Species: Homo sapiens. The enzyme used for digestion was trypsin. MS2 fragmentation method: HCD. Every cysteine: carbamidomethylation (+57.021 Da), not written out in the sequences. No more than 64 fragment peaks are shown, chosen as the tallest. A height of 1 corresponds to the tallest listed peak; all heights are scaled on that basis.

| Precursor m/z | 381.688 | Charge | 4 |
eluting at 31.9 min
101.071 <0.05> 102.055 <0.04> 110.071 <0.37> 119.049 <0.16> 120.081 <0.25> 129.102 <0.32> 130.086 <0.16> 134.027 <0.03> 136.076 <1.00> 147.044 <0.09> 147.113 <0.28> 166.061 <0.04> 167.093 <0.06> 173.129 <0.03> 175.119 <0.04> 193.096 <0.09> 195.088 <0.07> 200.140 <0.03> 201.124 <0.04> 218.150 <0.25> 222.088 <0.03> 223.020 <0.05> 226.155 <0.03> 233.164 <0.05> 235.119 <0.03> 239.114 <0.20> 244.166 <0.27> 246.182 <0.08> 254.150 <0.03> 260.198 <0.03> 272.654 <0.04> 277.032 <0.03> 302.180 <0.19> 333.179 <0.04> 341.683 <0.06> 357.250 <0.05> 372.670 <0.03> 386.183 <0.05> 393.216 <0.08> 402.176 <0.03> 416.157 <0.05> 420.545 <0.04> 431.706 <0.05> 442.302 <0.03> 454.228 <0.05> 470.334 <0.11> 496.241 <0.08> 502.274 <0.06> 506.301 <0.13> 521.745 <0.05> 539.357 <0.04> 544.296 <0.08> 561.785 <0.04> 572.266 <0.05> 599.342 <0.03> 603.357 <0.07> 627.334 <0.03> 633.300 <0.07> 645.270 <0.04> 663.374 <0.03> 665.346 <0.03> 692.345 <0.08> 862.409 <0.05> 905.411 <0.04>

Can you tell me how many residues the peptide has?
Residues: 12.

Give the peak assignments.
imm. Q 101.071; imm. H 110.071; imm. F 120.081; y1-H2O 129.102; y1-NH3 130.086; imm. Y 136.076; y1 147.113; y3++ 167.093; y2-H2O 200.140; y2-NH3 201.124; y2 218.150; internal TH 239.114; y3 333.179; y6-NH3++ 372.670; internal THF 386.183; b3 402.176; internal HYD 416.157; y10+++ 420.545; y7++ 431.706; y11+++ 454.228; y4 496.241; y9++ 561.785; y5 633.300; y7 862.409

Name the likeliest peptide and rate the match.
YTHFLTQHYDAK [almost certain]

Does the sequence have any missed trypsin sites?
Missed sites: 0.

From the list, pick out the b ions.
b3.